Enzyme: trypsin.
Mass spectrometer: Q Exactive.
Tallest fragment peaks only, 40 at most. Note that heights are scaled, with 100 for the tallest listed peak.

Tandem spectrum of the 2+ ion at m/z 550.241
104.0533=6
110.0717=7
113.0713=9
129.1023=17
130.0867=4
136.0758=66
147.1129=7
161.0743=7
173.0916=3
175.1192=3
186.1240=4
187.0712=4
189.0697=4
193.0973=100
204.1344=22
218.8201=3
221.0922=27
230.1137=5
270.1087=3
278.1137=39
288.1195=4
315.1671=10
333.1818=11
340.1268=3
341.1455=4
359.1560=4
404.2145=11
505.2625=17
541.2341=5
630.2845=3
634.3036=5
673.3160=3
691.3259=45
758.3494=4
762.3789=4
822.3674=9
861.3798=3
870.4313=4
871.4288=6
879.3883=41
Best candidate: GYGMGETAEGK
P(correct): 99%
Lower-ranked matches: -
Modifications: none | Elemental formula: C45H70N12O18S | Explained intensity: 88% | Bonds covered: 8 of 10 | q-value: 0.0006
Identified fragments:
ion	m/z
y1	147.1129
y2	204.1344
y4	404.2145
y5	505.2625
y6	634.3036
y7	691.3259
y8	822.3674
y9	879.3883
b2	221.0922
b3	278.1137
y1-H2O	129.1023
y1-NH3	130.0867
y2-H2O	186.1240
y3-H2O	315.1671
y7-H2O	673.3160
y9-H2O	861.3798
a2	193.0973
precursor-H2O(2+)	541.2341
int. GM-CO	161.0743
int. TA	173.0916
int. GE	187.0712
int. GM	189.0697
int. GET-H2O	270.1087
int. GET	288.1195
int. GETA	359.1560
imm M	104.0533
imm Y	136.0758